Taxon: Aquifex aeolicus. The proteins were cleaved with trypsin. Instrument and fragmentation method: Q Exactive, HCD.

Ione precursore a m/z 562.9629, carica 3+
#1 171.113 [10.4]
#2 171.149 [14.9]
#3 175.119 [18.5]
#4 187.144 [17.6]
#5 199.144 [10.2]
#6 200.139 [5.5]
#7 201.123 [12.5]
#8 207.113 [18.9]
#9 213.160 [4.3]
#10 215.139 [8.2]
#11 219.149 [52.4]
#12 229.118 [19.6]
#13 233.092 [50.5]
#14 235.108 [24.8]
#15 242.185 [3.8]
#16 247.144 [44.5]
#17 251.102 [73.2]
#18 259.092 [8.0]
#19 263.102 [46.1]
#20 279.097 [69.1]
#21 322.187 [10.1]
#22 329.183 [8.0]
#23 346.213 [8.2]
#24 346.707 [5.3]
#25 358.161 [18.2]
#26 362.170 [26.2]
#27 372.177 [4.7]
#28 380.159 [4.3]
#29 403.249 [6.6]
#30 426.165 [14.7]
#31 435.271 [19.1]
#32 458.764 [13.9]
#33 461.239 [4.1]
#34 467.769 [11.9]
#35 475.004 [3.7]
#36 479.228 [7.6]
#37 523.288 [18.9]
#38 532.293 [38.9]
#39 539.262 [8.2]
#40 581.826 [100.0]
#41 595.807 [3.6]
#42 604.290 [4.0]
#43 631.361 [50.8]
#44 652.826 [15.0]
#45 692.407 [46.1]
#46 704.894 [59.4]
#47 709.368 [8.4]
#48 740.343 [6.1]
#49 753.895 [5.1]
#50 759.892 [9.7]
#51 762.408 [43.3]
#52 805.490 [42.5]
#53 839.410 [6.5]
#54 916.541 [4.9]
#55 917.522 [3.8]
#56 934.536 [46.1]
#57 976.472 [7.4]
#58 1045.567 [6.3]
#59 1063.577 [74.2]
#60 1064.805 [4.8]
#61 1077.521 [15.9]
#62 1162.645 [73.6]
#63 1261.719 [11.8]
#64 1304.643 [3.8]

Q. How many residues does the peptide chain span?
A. It has 13 residues.

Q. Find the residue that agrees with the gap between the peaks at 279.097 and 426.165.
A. Spacing 147.068 -> phenylalanine (F), residue mass 147.068.

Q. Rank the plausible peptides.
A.
* YDFVVEELKEIFR: very strong, 99%

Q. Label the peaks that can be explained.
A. int. VV-CO = 171.149 | y1 = 175.119 | int. VV = 199.144 | int. VE-CO = 201.123 | int. FV-CO = 219.149 | int. VE = 229.118 | int. DF-CO = 235.108 | int. LK = 242.185 | int. FV = 247.144 | a2 = 251.102 | int. EE = 259.092 | int. DF = 263.102 | b2 = 279.097 | y2 = 322.187 | int. FVV = 346.213 | y5 2+ = 346.707 | int. VEE = 358.161 | int. DFV = 362.170 | int. EEL = 372.177 | y6 2+ = 403.249 | b3 = 426.165 | y3 = 435.271 | y7-H2O 2+ = 458.764 | int. DFVV = 461.239 | y7 2+ = 467.769 | y8-H2O 2+ = 523.288 | y8 2+ = 532.293 | y9 2+ = 581.826 | y10 2+ = 631.361 | y5 = 692.407 | y11 2+ = 704.894 | y12-NH3 2+ = 753.895 | y12 2+ = 762.408 | y6 = 805.490 | y7 = 934.536 | y8-H2O = 1045.567 | y8 = 1063.577 | y9 = 1162.645 | y10 = 1261.719
Probably co-isolated: GITINITHVEYETAK, charge 3, m/z 563.63; its peaks: b2 = 171.113 | y6 = 740.343 | y7 = 839.410 | y8 = 976.472 | y9 = 1077.521 | y11 = 1304.643